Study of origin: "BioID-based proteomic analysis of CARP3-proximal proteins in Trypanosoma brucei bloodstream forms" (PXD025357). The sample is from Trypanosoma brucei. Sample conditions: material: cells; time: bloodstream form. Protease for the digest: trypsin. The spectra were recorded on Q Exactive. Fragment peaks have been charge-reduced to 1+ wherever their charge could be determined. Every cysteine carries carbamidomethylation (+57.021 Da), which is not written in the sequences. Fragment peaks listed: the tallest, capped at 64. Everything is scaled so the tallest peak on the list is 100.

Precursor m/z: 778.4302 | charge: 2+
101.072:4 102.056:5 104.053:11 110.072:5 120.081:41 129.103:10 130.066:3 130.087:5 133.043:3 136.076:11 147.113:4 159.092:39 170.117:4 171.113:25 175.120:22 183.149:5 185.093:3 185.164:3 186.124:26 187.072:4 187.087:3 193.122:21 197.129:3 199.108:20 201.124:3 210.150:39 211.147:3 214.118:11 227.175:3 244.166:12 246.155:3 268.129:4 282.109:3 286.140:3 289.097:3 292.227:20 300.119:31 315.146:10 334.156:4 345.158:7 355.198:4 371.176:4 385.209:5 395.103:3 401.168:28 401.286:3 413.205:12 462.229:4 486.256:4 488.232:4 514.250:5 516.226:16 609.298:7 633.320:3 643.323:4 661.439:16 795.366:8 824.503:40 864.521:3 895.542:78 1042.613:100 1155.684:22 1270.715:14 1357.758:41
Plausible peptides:
1. TPSDLFAYFLLLR (confidence 99%)
Modified residues: none; Molecular formula: C76H114N16O19; Share of listed intensity explained: 61%; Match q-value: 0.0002; Measured neutral mass: 1554.846 Da; Order not shown by the fragments: T1-P2, F9-L10
Annotated peaks:
| m/z | ion |
|---|---|
| 175.120 | y(1) |
| 401.286 | y(3) |
| 661.439 | y(5) |
| 824.503 | y(6) |
| 895.542 | y(7) |
| 1042.613 | y(8) |
| 1155.684 | y(9) |
| 1270.715 | y(10) |
| 1357.758 | y(11) |
| 199.108 | b(2) |
| 286.140 | b(3) |
| 401.168 | b(4) |
| 514.250 | b(5) |
| 268.129 | b(3)-H2O |
| 171.113 | a(2) |
| 486.256 | a(5) |
| 185.093 | internal PS |
| 227.175 | internal LL |
| 282.109 | internal PSD-H2O |
| 300.119 | internal PSD |
| 413.205 | internal PSDL |
| 120.081 | imm(F) |
| 136.076 | imm(Y) |